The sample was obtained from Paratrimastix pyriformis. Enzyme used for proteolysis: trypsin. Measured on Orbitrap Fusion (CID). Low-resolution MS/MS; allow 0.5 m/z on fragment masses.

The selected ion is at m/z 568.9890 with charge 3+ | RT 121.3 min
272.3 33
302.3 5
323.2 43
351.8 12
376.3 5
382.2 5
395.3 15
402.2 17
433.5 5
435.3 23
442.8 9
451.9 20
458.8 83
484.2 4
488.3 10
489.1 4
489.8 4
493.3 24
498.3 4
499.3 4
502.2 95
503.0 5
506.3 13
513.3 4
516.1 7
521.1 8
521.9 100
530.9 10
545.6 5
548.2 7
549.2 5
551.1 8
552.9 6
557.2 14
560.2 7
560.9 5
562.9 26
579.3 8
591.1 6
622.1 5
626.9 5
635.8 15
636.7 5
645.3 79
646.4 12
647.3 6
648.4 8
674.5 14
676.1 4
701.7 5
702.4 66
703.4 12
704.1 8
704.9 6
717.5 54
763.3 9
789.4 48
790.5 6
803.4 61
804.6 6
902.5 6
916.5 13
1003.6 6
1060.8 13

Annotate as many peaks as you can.
521.9 is b(8)-H2O²⁺; 502.2 is b(7)²⁺; 458.8 is b(6)²⁺; 645.3 is y(5); 702.4 is y(6); 803.4 is b(5); 717.5 is b(11)²⁺; 789.4 is y(7); 323.2 is y(5)²⁺; 272.3 is y(2); 562.9 is precursor-H2O³⁺; 493.3 is b(7)-H2O²⁺; 435.3 is y(3); 451.9 is y(8)²⁺; 402.2 is b(5)²⁺; 395.3 is y(7)²⁺; 635.8 is b(10)²⁺; 674.5 is b(4); 916.5 is b(6); 506.3 is b(2); 703.4 is y(6) iso1; 351.8 is y(6)²⁺; 646.4 is y(5) iso1; 530.9 is b(8)²⁺; 488.3 is b(2)-H2O; 442.8 is y(8)-H2O²⁺; 579.3 is b(9)²⁺; 548.2 is y(4); 804.6 is b(5) iso1; 790.5 is y(7) iso1; 1003.6 is b(7); 902.5 is y(8); 626.9 is b(10)-H2O²⁺; 489.1 is b(2)-H2O iso1

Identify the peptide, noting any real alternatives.
(+229.16)-LYPAELSGPLYPR [confident, 99%]

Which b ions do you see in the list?
b2, b4, b5, b6, b7, b8, b9, b10 and b11.

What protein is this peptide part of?
Cobalamin synthesis protein P47K (PAPYR_6463, A0ABQ8UME8), residues 607 to 619.

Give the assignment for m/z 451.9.
m/z 451.9, ion y(8)²⁺, the last 8 residues (LSGPLYPR), charge 2+.